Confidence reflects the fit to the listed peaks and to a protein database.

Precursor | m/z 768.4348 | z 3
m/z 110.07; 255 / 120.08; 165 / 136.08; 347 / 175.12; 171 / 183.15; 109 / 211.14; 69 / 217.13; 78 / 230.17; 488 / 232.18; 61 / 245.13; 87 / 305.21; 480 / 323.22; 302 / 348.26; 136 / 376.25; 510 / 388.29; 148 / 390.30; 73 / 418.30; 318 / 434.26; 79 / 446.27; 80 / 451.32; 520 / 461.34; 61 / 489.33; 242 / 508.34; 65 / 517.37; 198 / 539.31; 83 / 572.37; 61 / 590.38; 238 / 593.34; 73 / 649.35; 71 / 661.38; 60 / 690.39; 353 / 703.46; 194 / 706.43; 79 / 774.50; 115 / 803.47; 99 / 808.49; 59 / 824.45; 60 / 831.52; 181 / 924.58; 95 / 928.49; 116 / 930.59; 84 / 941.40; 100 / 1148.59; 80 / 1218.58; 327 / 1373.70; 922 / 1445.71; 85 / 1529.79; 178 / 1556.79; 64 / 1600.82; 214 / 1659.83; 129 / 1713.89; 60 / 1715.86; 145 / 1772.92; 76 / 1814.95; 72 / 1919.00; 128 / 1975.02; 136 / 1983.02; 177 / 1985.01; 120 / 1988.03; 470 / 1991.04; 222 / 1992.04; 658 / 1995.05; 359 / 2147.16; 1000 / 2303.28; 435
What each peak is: y1 +K(tmtpro) (451.32), y7 (1148.59), y9 +PQ (1373.70), y11 +GV (1529.79), y12 +A (1600.82), y14 +TI (1814.95), b1 +(tmtpro)-A (376.25), b2 +I (489.33), b3 +T (590.38), b4 +I (703.46), b5 +A (774.50), b6 +G (831.52), b7 +V (930.59), b3-H2O (572.37), a1 (348.26), a2 (461.34), parent (2303.28), cleaved tag (305.21)
Top candidate: (tmtpro)-AITIAGVPQSVTEC(cam)VK(tmtpro) plus a sodium ion in place of a proton (+21.982 Da), site not determined
P(correct): 0.90
Neutral mass: 2302.283 Da

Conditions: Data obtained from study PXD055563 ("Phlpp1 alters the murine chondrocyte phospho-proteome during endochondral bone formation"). Sample source (organism): Mus musculus. Sample conditions: material: chondrocytes; extract: total protein (unenriched); fraction: 12. The proteins had been digested by trypsin. The instrument in this experiment was Orbitrap Fusion Lumos.